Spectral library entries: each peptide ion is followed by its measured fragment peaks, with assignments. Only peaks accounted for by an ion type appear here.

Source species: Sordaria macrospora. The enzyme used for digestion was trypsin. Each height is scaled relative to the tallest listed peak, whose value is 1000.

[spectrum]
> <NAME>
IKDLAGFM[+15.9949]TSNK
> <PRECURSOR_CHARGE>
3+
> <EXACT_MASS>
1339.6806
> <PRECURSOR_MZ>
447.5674
* 129.102 [1000] y1-H2O
* 130.086 [90] y1-NH3
* 147.113 [154] y1
* 201.123 [333] int. DL-CO
* 229.118 [202] int. DL
* 242.186 [90] b2
* 244.129 [158] y2-NH3
* 249.091 [68] int. M[+15.9949]T
* 261.156 [243] y2
* 289.633 [110] y5-H2O²⁺
* 300.156 [65] int. DLA
* 348.188 [355] y3
* 357.217 [141] b3
* 428.248 [105] int. KDLA
* 431.226 [125] y4-H2O
* 449.235 [830] y4
* 532.271 [302] y5-CH4SO
* 578.260 [183] y5-H2O
* 596.269 [496] y5
* 598.357 [214] b6
* 736.363 [193] y7-CH4SO
* 743.338 [74] y6
* 745.426 [267] b7
* 800.361 [186] y7
* 807.400 [93] y8-CH4SO
Probability correct: 99%

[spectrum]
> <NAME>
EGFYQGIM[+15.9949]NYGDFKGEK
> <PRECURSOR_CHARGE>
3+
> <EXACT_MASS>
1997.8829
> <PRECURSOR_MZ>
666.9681
* 147.113 [116] y1
* 169.061 [115] b2-H2O
* 187.071 [232] b2
* 262.084 [128] int. M[+15.9949]N
* 292.129 [224] int. YQ
* 316.129 [90] b3-H2O
* 318.149 [112] int. GIM[+15.9949]
* 333.177 [354] y3
* 334.139 [142] b3
* 461.272 [101] y4
* 479.195 [118] b4-H2O
* 608.339 [291] y5
* 664.272 [133] b6-H2O
* 687.821 [362] y12²⁺
* 723.366 [104] y6
* 743.336 [135] y13-NH3²⁺
* 751.843 [108] y13²⁺
* 780.386 [1000] y7
* 833.375 [166] y14²⁺
* 943.449 [384] y8
* 1040.463 [167] y9-NH3
* 1057.493 [465] y9
* 1204.527 [584] y10
* 1374.621 [143] y12
Probability correct: 99%

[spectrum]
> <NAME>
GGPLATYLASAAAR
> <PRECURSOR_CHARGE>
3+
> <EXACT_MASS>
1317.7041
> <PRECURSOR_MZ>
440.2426
* 115.051 [38] b2
* 131.082 [101] int. AS-CO
* 136.076 [324] imm(Y)
* 158.093 [58] y1-NH3
* 159.077 [117] int. AS
* 175.119 [182] y1
* 183.149 [119] int. PL-CO
* 185.128 [37] int. LA
* 211.144 [72] int. PL
* 212.103 [176] b3
* 229.130 [72] y2-NH3
* 230.114 [38] int. ASA
* 237.124 [90] int. TY-CO
* 246.156 [83] y2
* 265.118 [54] int. TY
* 282.183 [64] int. PLA
* 297.192 [88] a4
* 300.166 [65] y3-NH3
* 317.193 [355] y3
* 325.187 [54] b4
* 368.229 [45] a5
* 383.229 [37] int. PLAT
* 388.230 [363] y4
* 396.225 [74] b5
* 457.250 [62] y5-H2O
* 475.263 [998] y5
* 479.262 [93] b6-H2O
* 497.272 [43] b6
* 528.288 [260] y6-H2O
* 546.299 [1000] y6
* 641.370 [106] y7-H2O
* 642.324 [231] b7-H2O
* 659.383 [238] y7
* 755.413 [77] b8-H2O
* 822.444 [41] y8
Probability correct: 99%

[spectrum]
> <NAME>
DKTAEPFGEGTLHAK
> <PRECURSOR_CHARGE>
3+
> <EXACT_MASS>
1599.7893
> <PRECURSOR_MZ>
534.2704
* 120.081 [552] imm(F)
* 129.102 [245] y1-H2O
* 147.112 [59] y1
* 159.076 [76] int. GT
* 173.092 [107] b3²⁺
* 187.071 [98] int. GE
* 217.133 [234] int. PF-CO
* 218.150 [109] y2
* 226.118 [143] b2-H2O
* 244.128 [128] b2
* 245.128 [62] int. PF
* 302.135 [70] int. TAE
* 345.178 [60] b3
* 355.207 [264] y3
* 409.219 [54] int. GTLH
* 416.214 [72] b4
* 468.292 [100] y4
* 480.254 [95] y9²⁺
* 527.244 [244] b5-H2O
* 528.776 [104] y10²⁺
* 545.256 [625] b5
* 569.340 [81] y5
* 624.295 [56] b6-H2O
* 626.360 [581] y6
* 642.310 [242] b6
* 737.389 [53] y7-H2O
* 755.401 [198] y7
* 794.412 [161] y8-H2O
* 812.424 [1000] y8
* 846.397 [82] b8
* 959.495 [215] y9
* 1056.550 [142] y10
Probability correct: 99%

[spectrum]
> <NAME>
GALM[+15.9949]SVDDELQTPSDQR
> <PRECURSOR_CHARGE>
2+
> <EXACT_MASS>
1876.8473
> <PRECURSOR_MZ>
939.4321
* 175.118 [54] y1
* 242.149 [221] b3
* 261.126 [72] int. LM[+15.9949]
* 303.177 [502] y2
* 334.142 [36] int. M[+15.9949]SV
* 389.185 [110] b4
* 458.204 [40] b5-H2O
* 476.214 [39] b5
* 511.285 [40] b6-CH4SO
* 547.291 [38] a6
* 557.276 [59] b6-H2O
* 575.286 [38] b6
* 585.263 [43] y5-NH3
* 602.289 [1000] y5
* 703.337 [586] y6
* 813.383 [64] y7-H2O
* 814.370 [96] y7-NH3
* 831.393 [328] y7
* 916.372 [57] b9-H2O
* 934.381 [50] b9
* 944.478 [266] y8
* 1029.457 [38] b10-H2O
* 1047.470 [42] b10
* 1055.511 [49] y9-H2O
* 1073.520 [195] y9
* 1188.547 [254] y10
* 1286.557 [38] y11-NH3
* 1303.577 [814] y11
* 1384.636 [37] y12-H2O
* 1402.635 [254] y12
* 1471.666 [72] y13-H2O
* 1489.680 [469] y13
Probability correct: 99%

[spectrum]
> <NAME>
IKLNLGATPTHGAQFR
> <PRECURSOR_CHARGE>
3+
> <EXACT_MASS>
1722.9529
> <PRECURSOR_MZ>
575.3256
* 120.079 [51] imm(F)
* 171.113 [38] int. LG
* 173.092 [40] int. AT
* 175.119 [83] y1
* 225.159 [27] b2-NH3
* 228.134 [247] int. LN
* 230.113 [37] int. GAT
* 242.186 [166] b2
* 285.156 [64] int. NLG
* 341.220 [30] int. LNL
* 355.270 [75] b3
* 521.283 [40] y4
* 571.785 [64] y11²⁺
* 578.306 [434] y5
* 715.364 [352] y6
* 733.389 [63] y14-NH3²⁺
* 741.897 [28] y14²⁺
* 816.404 [103] y7
* 913.465 [1000] y8
* 1014.511 [214] y9
* 1085.539 [29] y10
* 1142.566 [223] y11
* 1255.660 [99] y12
Probability correct: 99%